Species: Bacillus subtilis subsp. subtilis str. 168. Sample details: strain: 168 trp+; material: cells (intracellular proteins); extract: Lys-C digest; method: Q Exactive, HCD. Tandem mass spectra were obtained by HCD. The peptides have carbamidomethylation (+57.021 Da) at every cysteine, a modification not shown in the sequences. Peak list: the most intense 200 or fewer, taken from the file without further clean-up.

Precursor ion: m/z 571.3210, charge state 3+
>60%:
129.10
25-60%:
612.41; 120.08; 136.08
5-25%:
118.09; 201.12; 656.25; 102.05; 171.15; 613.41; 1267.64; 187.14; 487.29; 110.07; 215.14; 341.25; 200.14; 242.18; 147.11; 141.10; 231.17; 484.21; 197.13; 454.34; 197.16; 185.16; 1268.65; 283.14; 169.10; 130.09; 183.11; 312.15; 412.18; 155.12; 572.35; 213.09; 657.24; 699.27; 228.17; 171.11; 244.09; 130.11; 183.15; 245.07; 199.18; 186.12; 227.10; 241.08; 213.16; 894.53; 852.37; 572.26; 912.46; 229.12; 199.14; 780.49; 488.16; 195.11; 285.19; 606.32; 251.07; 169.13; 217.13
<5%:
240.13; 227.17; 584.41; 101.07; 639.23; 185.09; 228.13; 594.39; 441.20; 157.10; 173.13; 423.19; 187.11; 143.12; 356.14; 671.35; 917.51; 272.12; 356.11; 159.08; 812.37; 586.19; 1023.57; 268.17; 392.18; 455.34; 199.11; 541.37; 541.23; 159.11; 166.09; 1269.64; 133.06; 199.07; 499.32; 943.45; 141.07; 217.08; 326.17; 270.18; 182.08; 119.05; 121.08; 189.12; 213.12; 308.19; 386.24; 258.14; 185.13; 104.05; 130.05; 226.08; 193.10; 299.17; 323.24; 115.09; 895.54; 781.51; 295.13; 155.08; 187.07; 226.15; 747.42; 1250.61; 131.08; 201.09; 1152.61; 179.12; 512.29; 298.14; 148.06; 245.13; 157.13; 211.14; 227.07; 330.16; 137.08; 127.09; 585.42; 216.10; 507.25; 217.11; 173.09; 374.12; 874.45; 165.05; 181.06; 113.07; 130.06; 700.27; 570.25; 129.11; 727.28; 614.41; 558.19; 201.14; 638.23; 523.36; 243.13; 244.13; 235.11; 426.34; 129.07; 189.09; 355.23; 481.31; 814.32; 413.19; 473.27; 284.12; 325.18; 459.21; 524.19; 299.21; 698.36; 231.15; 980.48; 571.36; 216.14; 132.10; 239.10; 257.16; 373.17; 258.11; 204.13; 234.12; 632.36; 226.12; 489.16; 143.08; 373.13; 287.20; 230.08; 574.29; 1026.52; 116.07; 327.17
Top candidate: KVIISAPANEEDITIV
Chance of being right: 0.99
Mods: none
Precursor neutral mass: 1710.941 Da
Specificity: one end was not made by the enzyme
Ions assigned: 118.09 y1, 231.17 y2, 228.17 b2, 341.25 b3, 454.34 b4, 541.37 b5, 612.41 b6, 355.23 b7^2+, 780.49 b8, 894.53 b9, 1023.57 b10, 512.29 b10^2+, 1152.61 b11, 1267.64 b12, 213.16 y2-H2O, 671.35 y6-H2O, 211.14 b2-NH3, 323.24 b3-H2O, 523.36 b5-H2O, 594.39 b6-H2O, 1250.61 b12-NH3, 426.34 a4, 584.41 a6, 102.05 Imm-E, 585.42 a6 isotope, 613.41 b6 isotope, 614.41 b6 2nd isotope, 1268.65 b12 isotope